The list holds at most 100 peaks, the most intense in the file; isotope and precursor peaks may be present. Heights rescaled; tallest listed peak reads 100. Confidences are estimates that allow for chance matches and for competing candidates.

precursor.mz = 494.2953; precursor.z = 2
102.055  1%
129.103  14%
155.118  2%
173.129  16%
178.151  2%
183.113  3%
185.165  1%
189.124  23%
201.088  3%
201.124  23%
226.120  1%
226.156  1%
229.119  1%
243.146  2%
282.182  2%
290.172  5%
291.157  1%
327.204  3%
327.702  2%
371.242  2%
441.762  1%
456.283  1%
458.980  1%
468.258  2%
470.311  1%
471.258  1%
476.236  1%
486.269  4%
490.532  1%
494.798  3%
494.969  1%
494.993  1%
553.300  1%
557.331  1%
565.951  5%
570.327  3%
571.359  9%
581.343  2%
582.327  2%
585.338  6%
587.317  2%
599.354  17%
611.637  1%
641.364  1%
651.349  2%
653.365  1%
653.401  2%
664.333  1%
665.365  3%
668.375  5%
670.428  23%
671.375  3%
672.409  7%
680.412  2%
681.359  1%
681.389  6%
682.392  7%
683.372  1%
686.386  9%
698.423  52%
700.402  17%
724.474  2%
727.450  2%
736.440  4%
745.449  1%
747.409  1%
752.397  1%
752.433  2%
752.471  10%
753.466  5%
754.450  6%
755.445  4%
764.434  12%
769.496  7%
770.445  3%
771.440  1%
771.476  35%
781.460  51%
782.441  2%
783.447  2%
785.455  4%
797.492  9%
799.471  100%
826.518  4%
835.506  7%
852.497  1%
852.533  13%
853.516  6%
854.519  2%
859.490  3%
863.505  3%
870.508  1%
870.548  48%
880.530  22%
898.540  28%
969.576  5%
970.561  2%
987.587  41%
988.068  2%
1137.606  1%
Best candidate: KNKDIVTVA (prob. 99%)
Mods: none
Molecular formula: C43H78N12O14
Theoretical neutral mass: 986.5760 Da
Error: +0.0 ppm
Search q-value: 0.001
Residues whose order the peaks leave open: none
Peak identities: 173.13 int. VT-CO, 183.11 int. VT-H2O, 189.12 y2, 201.12 int. VT, 226.12 b2-NH3, 229.12 int. DI, 243.15 b2, 290.17 y3, 371.24 b3, 456.28 int. KDIV, 468.26 b4-H2O, 471.26 int. NKDI, 486.27 b4, 571.36 a5, 581.34 b5-H2O, 582.33 b5-NH3, 599.35 b5, 670.43 a6, 680.41 b6-H2O, 681.39 b6-NH3, 698.42 b6, 745.45 y7, 771.48 a7, 781.46 b7-H2O, 782.44 b7-NH3, 783.45 b7-NH3 iso1, 799.47 b7, 859.49 y8, 870.55 a8, 880.53 b8-H2O, 898.54 b8, 987.59 prec

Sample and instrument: In terms of species, the sample is from Homo sapiens. Sample details: strain: HCT116; material: colon cancer cells. No enzymatic digestion preceded the measurement of these peptides. These spectra were measured on Orbitrap Fusion Lumos.